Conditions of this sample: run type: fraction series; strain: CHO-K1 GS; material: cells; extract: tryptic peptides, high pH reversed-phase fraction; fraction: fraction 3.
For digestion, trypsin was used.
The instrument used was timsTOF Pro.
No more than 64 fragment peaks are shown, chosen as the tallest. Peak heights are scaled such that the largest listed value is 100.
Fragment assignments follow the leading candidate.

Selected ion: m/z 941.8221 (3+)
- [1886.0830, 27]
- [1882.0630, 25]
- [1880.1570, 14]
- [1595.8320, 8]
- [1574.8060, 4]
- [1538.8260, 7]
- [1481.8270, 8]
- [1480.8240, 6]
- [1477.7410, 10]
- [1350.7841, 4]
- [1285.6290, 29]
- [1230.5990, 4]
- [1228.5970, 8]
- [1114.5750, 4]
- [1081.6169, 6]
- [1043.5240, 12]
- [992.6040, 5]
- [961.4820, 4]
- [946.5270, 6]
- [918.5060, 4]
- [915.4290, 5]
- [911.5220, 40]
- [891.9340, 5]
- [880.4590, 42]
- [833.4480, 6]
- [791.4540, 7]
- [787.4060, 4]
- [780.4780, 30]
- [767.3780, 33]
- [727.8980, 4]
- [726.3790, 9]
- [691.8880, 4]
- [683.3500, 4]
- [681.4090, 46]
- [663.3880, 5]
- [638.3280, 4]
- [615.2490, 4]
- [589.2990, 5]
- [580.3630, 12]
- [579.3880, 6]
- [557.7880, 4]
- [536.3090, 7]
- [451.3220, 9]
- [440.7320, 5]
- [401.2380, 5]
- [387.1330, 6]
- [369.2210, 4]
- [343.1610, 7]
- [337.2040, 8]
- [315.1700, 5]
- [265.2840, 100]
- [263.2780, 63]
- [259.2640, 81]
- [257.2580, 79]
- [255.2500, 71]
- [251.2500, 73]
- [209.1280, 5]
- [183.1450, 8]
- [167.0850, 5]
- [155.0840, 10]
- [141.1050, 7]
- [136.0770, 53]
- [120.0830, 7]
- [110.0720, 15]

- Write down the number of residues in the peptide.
  The peptide has 20 residues.

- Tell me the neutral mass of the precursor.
  It comes to 2822.444 Da, via (m/z − 1.00728) × 3.

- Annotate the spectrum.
  136.08: imm(Y), 681.41: y3, 880.46: b5, 911.52: y5, 767.38: b4, 780.48: y4, 1285.63: b9, 1043.52: b6, 580.36: y2, 1477.74: b11-H2O, 451.32: y1, 1595.83: y12, 1228.60: b8, 1538.83: y11, 1081.62: y7, 663.39: y3-H2O, 1114.58: b7, 638.33: b3

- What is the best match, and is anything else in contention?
  (tmtpro)-MMAEIYANGPISC(cam)GIMVTEK(tmtpro)
Chance of being right: 0.99

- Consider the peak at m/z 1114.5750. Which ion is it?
  m/z 1114.5750 corresponds to b7, i.e. the first 7 residues (MMAEIYA), charge 1+.